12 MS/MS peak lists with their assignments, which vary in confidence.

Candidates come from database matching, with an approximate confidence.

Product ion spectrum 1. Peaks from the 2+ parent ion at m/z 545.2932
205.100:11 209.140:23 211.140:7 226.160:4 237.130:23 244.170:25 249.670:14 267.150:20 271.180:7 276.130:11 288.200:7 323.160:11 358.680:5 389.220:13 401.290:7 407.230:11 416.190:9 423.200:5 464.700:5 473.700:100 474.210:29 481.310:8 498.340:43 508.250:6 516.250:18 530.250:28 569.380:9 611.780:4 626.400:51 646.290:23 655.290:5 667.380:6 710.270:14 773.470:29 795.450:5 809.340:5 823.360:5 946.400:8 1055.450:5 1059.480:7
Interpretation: FFQFLYPK
Probability: 0.65
Lower-ranked matches: something unlisted, 0.35
Annotated peaks: 244.170 [y2]; 267.150 [a2]; 389.220 [y3-H2O]; 407.230 [y3]; 423.200 [b3]; 667.380 [y5]; 795.450 [y6]

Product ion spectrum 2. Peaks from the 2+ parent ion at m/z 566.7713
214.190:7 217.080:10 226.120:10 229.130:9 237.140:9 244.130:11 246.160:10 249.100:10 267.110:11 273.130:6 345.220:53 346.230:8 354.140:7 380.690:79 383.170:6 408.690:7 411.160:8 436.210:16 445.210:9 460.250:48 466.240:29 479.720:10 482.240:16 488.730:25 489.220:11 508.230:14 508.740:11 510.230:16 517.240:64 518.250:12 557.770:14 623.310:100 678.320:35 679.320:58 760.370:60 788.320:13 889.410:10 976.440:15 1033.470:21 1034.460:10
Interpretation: VGSEHYDVAR
Probability: 0.99
Lower-ranked matches: none found
Mods: none; Formula: C48H73N15O17
Annotated peaks: 217.080 [int. SE]; 226.120 [b3-H2O]; 229.130 [y2-NH3]; 244.130 [b3]; 246.160 [y2]; 249.100 [int. EH-H2O]; 267.110 [int. EH]; 345.220 [y3]; 354.140 [int. SEH]; 380.690 [y6 2+]; 411.160 [int. GSEH]; 436.210 [y7-H2O 2+]; 445.210 [y7 2+]; 460.250 [y4]; 479.720 [b9 2+]; 488.730 [y8 2+]; 508.230 [y9-H2O 2+]; 510.230 [b5]; 517.240 [y9 2+]; 557.770 [prec-H2O 2+]; 623.310 [y5]; 760.370 [y6]; 788.320 [b7]; 889.410 [y7]; 976.440 [y8]; 1033.470 [y9]

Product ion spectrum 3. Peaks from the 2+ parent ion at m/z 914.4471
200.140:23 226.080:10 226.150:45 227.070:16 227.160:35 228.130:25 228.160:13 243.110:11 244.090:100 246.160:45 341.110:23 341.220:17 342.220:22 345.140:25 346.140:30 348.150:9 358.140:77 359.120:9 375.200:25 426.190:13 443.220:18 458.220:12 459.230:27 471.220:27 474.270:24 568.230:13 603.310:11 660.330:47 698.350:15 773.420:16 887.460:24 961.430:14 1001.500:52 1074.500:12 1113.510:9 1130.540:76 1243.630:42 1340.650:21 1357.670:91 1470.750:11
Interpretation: N(deam)QNINLENNLGEVEAR
Probability: 0.85
Lower-ranked matches: NQN(deam)INLENNLGEVEAR, 0.10; NQ(deam)NINLENNLGEVEAR, 0.05
Localization is not certain.
Mods: deamidation on N1; Formula: C74H122N24O30
Annotated peaks (top candidate): 226.080 [b2-H2O]; 227.070 [b2-NH3]; 243.110 [int. QN]; 244.090 [b2]; 246.160 [y2]; 341.110 [b3-NH3]; 341.220 [int. INL]; 358.140 [b3]; 375.200 [y3]; 471.220 [b4]; 474.270 [y4]; 568.230 [b5-NH3]; 603.310 [y5]; 660.330 [y6]; 698.350 [b6]; 773.420 [y7]; 887.460 [y8]; 1001.500 [y9]; 1113.510 [y10-NH3]; 1130.540 [y10]; 1243.630 [y11]; 1340.650 [y12-NH3]; 1357.670 [y12]; 1470.750 [y13]

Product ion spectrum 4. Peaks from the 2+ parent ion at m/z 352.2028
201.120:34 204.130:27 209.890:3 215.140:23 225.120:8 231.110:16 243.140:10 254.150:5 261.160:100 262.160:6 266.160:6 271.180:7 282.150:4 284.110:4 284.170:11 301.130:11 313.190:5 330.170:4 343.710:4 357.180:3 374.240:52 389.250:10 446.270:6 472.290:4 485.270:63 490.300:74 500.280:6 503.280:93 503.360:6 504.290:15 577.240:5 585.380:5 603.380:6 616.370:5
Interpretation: SLELGGK
Probability: 0.98
Lower-ranked matches: none found
Mods: none; Formula: C30H54N8O11
Annotated peaks: 201.120 [b2]; 243.140 [y5-H2O 2+]; 261.160 [y3]; 330.170 [b3]; 357.180 [int. ELGG]; 374.240 [y4]; 485.270 [y5-H2O]; 500.280 [b5]; 503.280 [y5]; 616.370 [y6]

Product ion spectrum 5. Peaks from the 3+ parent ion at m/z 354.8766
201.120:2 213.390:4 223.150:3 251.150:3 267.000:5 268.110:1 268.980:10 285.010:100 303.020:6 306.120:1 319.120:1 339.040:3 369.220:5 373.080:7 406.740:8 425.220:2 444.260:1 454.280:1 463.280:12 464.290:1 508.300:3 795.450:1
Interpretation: HLSSIRPPR
Probability: 0.99
Lower-ranked matches: none found
Mods: none; Formula: C46H79N17O12
Annotated peaks: 251.150 [b2]; 369.220 [y3]; 406.740 [y7 2+]; 425.220 [b4]; 454.280 [y8-H2O 2+]; 463.280 [y8 2+]; 508.300 [y4-NH3]; 795.450 [y7-NH3]

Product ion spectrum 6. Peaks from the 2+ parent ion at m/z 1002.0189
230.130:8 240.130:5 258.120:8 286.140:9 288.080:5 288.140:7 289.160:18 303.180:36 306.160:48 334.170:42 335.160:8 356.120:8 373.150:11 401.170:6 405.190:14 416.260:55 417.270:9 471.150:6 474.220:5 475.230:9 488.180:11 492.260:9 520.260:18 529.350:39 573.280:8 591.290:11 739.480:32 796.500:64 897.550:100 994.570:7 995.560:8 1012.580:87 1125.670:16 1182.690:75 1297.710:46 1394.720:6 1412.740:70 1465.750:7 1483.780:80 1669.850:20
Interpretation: SVFWADDGLDTGPILLQR
Probability: 0.99
Lower-ranked matches: none found
Mods: none; Formula: C91H139N23O28
Annotated peaks: 286.140 [int. DGL]; 288.080 [int. DDG]; 303.180 [y2]; 334.170 [b3]; 373.150 [int. WAD]; 401.170 [int. DDGL]; 405.190 [int. FWA]; 416.260 [y3]; 488.180 [int. WADD]; 492.260 [a4]; 520.260 [b4]; 529.350 [y4]; 573.280 [b5-H2O]; 591.290 [b5]; 739.480 [y6]; 796.500 [y7]; 897.550 [y8]; 994.570 [y9-H2O]; 995.560 [y9-NH3]; 1012.580 [y9]; 1125.670 [y10]; 1182.690 [y11]; 1297.710 [y12]; 1394.720 [y13-H2O]; 1412.740 [y13]; 1465.750 [y14-H2O]; 1483.780 [y14]; 1669.850 [y15]

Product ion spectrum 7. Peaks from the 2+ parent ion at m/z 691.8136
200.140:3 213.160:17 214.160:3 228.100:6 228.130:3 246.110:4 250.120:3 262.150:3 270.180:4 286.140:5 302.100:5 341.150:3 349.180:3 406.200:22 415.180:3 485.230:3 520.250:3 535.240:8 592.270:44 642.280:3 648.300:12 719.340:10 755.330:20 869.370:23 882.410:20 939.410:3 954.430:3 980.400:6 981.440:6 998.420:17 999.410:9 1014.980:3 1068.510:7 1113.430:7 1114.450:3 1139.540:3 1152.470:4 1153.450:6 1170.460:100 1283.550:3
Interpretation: VIGDENYGEGSSR
Probability: 0.99
Lower-ranked matches: none found
Mods: none; Formula: C56H87N17O24
Annotated peaks: 213.160 [b2]; 262.150 [y2]; 270.180 [b3]; 286.140 [int. IGD]; 349.180 [y3]; 406.200 [y4]; 415.180 [int. IGDE]; 535.240 [y5]; 592.270 [y6]; 642.280 [y12 2+]; 755.330 [y7]; 869.370 [y8]; 980.400 [y9-H2O]; 998.420 [y9]; 1113.430 [y10]; 1152.470 [y11-H2O]; 1153.450 [y11-NH3]; 1170.460 [y11]; 1283.550 [y12]

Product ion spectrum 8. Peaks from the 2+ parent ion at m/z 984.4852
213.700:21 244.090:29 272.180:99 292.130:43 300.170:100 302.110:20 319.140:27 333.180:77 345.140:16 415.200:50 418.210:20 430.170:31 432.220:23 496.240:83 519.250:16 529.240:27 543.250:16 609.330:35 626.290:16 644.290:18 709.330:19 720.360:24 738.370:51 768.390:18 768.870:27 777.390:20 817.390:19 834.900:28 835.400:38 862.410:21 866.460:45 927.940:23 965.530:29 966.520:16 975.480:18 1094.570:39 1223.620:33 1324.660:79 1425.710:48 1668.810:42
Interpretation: LWDQTTEEVKEIYGEK
Probability: 0.75
Lower-ranked matches: something unlisted, 0.25
Annotated peaks: 272.180 [a2]; 300.170 [b2]; 333.180 [y3]; 345.140 [int. DQT]; 415.200 [b3]; 430.170 [int. WDQ]; 496.240 [y4]; 543.250 [b4]; 609.330 [y5]; 626.290 [b5-H2O]; 720.360 [y6-H2O]; 738.370 [y6]; 768.390 [y13-H2O 2+]; 768.870 [y13-NH3 2+]; 777.390 [y13 2+]; 834.900 [y14 2+]; 835.400 [y14 2+ 13C]; 866.460 [y7]; 927.940 [y15 2+]; 965.530 [y8]; 975.480 [prec-H2O 2+]; 1094.570 [y9]; 1223.620 [y10]; 1324.660 [y11]; 1425.710 [y12]; 1668.810 [y14]

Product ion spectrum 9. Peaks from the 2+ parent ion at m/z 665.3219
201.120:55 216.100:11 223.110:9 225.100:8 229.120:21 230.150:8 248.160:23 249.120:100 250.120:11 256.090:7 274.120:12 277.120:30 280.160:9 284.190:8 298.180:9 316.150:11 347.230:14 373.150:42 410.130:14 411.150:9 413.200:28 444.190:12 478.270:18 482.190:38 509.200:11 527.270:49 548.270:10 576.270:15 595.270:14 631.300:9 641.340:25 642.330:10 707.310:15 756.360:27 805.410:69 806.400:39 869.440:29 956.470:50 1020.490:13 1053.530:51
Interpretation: FEPSLDYMVTK
Probability: 0.99
Lower-ranked matches: none found
Mods: none; Formula: C61H92N12O19S
Annotated peaks: 229.120 [int. LD]; 230.150 [y2-H2O]; 248.160 [y2]; 249.120 [a2]; 277.120 [b2]; 316.150 [int. SLD]; 347.230 [y3]; 478.270 [y4]; 527.270 [y9 2+]; 576.270 [int. PSLDY]; 641.340 [y5]; 707.310 [int. PSLDYM]; 756.360 [y6]; 869.440 [y7]; 956.470 [y8]; 1053.530 [y9]

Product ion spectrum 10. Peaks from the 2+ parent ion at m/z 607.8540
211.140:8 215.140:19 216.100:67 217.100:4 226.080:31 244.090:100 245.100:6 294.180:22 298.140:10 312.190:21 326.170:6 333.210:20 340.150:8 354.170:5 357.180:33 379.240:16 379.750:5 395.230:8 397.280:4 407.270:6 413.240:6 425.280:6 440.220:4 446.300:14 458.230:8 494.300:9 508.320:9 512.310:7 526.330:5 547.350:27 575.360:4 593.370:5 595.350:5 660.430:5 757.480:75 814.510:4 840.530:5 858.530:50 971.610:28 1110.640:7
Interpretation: NEITPITISVK
Probability: 0.99
Lower-ranked matches: none found
Mods: none; Formula: C54H95N13O18
Annotated peaks: 215.140 [int. IT]; 216.100 [a2]; 226.080 [b2-H2O]; 244.090 [b2]; 294.180 [int. ITP-H2O]; 312.190 [int. ITP]; 333.210 [y3]; 340.150 [b3-NH3]; 357.180 [b3]; 379.240 [y7 2+]; 413.240 [int. TPIT]; 440.220 [b4-H2O]; 446.300 [y4]; 458.230 [b4]; 512.310 [int. PITIS]; 547.350 [y5]; 660.430 [y6]; 757.480 [y7]; 840.530 [y8-H2O]; 858.530 [y8]; 971.610 [y9]

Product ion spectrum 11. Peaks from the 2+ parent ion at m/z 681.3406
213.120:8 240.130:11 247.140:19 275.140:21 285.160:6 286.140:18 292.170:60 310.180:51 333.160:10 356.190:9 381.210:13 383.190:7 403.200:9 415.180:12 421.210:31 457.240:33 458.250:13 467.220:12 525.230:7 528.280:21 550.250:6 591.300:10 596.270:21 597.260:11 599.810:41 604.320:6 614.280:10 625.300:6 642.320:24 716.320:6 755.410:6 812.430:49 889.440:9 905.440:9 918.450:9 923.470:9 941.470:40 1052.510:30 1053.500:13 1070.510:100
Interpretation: YKEEGLNAFYK
Probability: 0.99
Lower-ranked matches: none found
Mods: none; Formula: C64H92N14O19
Annotated peaks: 275.140 [b2-NH3]; 292.170 [b2]; 310.180 [y2]; 356.190 [int. GLNA]; 403.200 [b3-H2O]; 421.210 [b3]; 457.240 [y3]; 528.280 [y4]; 550.250 [b4]; 591.300 [y10-NH3 2+]; 599.810 [y10 2+]; 625.300 [y5-NH3]; 642.320 [y5]; 755.410 [y6]; 812.430 [y7]; 905.440 [b8]; 923.470 [y8-H2O]; 941.470 [y8]; 1052.510 [b9]; 1053.500 [y9-NH3]; 1070.510 [y9]

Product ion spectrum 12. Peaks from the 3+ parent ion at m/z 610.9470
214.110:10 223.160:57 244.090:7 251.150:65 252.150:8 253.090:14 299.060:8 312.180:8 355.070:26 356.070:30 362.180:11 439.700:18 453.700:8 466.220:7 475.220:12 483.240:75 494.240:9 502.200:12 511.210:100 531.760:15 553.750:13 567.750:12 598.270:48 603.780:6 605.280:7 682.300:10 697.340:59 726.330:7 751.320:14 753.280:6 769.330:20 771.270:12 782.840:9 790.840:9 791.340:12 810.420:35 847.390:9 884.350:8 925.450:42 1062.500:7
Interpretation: HLENMGSHDIVDGNHR
Probability: 0.99
Lower-ranked matches: none found
Mods: none; Formula: C74H115N27O26S
Annotated peaks: 251.150 [b2]; 312.180 [y2]; 362.180 [b3-H2O]; 453.700 [b8 2+]; 466.220 [y4-NH3]; 483.240 [y4]; 494.240 [b4]; 502.200 [b9-H2O 2+]; 511.210 [b9 2+]; 531.760 [y9 2+]; 567.750 [b10 2+]; 598.270 [y5]; 603.780 [y11 2+]; 605.280 [prec-NH3 3+]; 682.300 [b6]; 697.340 [y6]; 726.330 [y13 2+]; 751.320 [b7-H2O]; 769.330 [b7]; 790.840 [y14 2+]; 791.340 [y14 2+ 13C]; 810.420 [y7]; 847.390 [y15 2+]; 925.450 [y8]; 1062.500 [y9]

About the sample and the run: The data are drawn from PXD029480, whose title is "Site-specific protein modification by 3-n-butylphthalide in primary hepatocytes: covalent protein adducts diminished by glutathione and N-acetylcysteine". Sample species: Rattus norvegicus. Proteins were proteolysed with trypsin. Instrument = Q Exactive HF-X.